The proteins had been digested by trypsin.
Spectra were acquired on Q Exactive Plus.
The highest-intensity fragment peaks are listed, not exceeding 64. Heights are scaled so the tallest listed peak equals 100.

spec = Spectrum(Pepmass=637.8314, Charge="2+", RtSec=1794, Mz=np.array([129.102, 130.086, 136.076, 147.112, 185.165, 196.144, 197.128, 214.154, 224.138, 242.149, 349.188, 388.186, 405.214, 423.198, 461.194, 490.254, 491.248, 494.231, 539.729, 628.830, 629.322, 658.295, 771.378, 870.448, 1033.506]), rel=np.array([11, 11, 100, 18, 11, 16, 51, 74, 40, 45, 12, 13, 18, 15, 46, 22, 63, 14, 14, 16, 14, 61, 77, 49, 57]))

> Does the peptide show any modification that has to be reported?
Nope.

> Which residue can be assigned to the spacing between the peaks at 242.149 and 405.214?
The residue mass of tyrosine (Y) is 163.063, which matches the gap of 163.065.

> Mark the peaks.
y1 +K	147.112
y3 +AM	349.188
y6 +GHD	658.295
y7 +L	771.378
y8 +V	870.448
y9 +Y	1033.506
b2 +QL	242.149
b3 +Y	405.214
y1-H2O	129.102
y1-NH3	130.086
b2-H2O	224.138
b3-NH3	388.186
b9-H2O++	490.254
a2	214.154
parent-H2O++	628.830
parent-NH3++	629.322
int LGHD	423.198
imm. Y	136.076

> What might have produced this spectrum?
QLYVLGHDAMK
Conf.: 99%

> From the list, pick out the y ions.
y1, y3, y6, y7, y8 and y9.